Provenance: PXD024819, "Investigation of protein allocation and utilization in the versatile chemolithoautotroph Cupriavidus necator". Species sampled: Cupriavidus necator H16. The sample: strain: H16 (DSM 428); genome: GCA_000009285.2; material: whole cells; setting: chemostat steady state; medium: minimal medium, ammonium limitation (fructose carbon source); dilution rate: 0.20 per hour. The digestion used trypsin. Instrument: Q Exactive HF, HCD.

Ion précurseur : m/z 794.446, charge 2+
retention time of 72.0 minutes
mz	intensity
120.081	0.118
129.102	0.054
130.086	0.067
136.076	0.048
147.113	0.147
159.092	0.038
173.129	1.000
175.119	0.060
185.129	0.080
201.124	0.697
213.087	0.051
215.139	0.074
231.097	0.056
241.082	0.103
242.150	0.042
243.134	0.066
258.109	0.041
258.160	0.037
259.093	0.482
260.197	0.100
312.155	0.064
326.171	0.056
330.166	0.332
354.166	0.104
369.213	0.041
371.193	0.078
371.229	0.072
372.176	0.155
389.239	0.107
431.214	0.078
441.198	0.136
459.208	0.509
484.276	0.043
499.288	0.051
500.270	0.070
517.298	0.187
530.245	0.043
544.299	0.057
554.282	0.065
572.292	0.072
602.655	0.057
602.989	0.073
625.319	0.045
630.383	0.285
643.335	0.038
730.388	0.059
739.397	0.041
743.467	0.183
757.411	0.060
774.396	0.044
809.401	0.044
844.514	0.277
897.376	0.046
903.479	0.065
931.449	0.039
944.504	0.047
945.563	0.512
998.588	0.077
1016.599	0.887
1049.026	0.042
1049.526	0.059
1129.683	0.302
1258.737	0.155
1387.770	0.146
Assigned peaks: y1-H2O 129.102 | y1-NH3 130.086 | y1 147.113 | a2 173.129 | internal-IA 185.129 | b2 201.124 | internal-TI 215.139 | internal-EE-CO 231.097 | internal-EE-H2O 241.082 | internal-LQ 242.150 | internal-IE 243.134 | internal-QE 258.109 | internal-EE 259.093 | y2 260.197 | b3-H2O 312.155 | b3 330.166 | internal-IEE-H2O 354.166 | internal-LQE 371.193 | y3-H2O 371.229 | internal-IEE 372.176 | y3 389.239 | a4 431.214 | b4-H2O 441.198 | b4 459.208 | internal-ILQE 484.276 | y4-H2O 499.288 | y4-NH3 500.270 | y4 517.298 | a5 544.299 | b5-H2O 554.282 | b5 572.292 | b6-H2O 625.319 | y5 630.383 | b6 643.335 | y6 743.467 | y7 844.514 | y8 945.563 | y9-H2O 998.588 | y9 1016.599 | y10 1129.683 | y11 1258.737 | y12 1387.770
Possible identities:
* SIEEIATTILQEIK: 0.99
Elemental formula: C70H122N16O25
Calculated monoisotopic mass: 1586.8767 Da
Intensity explained: 87%
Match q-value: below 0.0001
From protein: Putative phosphoenolpyruvate synthase regulatory protein (H16_A2039, Q0KA32)
Organism: Cupriavidus necator
Order not fixed by the main ion series: S1-I2